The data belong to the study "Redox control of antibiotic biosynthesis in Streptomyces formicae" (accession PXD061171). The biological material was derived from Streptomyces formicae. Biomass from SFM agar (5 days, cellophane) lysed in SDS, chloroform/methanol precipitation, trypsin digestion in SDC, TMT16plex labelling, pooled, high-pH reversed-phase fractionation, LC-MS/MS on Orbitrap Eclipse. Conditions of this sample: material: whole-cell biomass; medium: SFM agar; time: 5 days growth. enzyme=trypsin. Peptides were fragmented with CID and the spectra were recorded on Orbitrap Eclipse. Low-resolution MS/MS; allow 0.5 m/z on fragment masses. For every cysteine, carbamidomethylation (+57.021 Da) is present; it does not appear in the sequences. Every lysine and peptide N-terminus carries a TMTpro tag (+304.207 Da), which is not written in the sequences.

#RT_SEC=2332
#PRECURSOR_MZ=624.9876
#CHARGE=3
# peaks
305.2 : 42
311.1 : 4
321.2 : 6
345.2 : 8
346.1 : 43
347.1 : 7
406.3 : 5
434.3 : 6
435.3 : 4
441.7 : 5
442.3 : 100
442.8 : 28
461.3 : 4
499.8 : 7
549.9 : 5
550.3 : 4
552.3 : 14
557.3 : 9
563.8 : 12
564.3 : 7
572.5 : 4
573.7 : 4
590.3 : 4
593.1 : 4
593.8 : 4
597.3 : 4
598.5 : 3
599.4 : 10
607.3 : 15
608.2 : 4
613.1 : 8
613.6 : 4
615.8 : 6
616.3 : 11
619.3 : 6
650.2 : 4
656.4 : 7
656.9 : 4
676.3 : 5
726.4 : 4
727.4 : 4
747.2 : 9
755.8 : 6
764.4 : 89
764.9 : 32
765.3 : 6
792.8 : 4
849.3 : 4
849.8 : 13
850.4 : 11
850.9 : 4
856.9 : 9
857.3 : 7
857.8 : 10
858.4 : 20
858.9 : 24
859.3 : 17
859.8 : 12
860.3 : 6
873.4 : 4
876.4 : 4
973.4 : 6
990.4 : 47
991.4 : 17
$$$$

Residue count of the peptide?
14 residues.

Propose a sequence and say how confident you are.
RLPPDNEANTDGNR (99%)

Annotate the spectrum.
{"y3": 346.1, "b5^2+": 442.3, "b2-NH3": 557.3, "b7^2+": 563.8, "b8^2+": 599.4, "b9^2+": 656.4, "y6": 676.3, "y7": 747.2, "b11^2+": 764.4, "b13^2+": 849.8, "y8-H2O": 858.4, "y8": 876.4, "y9": 990.4, "y9 iso1": 991.4}